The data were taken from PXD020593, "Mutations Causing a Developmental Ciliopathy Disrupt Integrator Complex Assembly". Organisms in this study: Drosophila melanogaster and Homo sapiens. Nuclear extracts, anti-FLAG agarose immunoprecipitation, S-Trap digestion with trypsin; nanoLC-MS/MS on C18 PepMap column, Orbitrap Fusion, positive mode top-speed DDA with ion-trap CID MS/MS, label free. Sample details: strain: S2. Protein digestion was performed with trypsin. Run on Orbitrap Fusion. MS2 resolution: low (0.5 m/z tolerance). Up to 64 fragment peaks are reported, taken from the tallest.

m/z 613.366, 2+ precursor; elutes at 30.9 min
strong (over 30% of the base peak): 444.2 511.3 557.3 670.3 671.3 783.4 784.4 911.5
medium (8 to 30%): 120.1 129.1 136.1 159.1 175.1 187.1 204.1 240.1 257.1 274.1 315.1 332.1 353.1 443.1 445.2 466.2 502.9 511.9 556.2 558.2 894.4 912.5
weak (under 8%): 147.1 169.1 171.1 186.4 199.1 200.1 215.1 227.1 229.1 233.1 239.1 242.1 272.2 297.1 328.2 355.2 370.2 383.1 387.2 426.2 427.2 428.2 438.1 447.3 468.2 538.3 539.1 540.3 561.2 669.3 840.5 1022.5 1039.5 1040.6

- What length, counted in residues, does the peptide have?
  Peptide length = 11 residues.

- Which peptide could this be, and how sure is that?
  {"DAQQLIIGLVR": "near certain, 99%"}

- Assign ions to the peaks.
  159.1 [a2], 169.1 [b2-H2O], 175.1 [y1], 187.1 [b2], 257.1 [y2-NH3], 274.1 [y2], 297.1 [b3-H2O], 315.1 [b3], 370.2 [y3-NH3], 387.2 [y3], 443.1 [b4], 444.2 [y4], 445.2 [y4 isotope], 538.3 [b5-H2O], 539.1 [b5-NH3], 556.2 [b5], 557.3 [y5], 558.2 [y5 isotope], 669.3 [b6], 670.3 [y6], 671.3 [y6 isotope], 783.4 [y7], 784.4 [y7 isotope], 911.5 [y8], 912.5 [y8 isotope], 1022.5 [y9-NH3], 1039.5 [y9], 1040.6 [y9 isotope]

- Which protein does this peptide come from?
  Gamma-tubulin complex component 2 homolog (Grip84, Q9XYP7, Drosophila melanogaster), residues 359 to 369 (other genes whose proteins hold it: 1).

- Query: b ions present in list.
  b2, b3, b4, b5 and b6.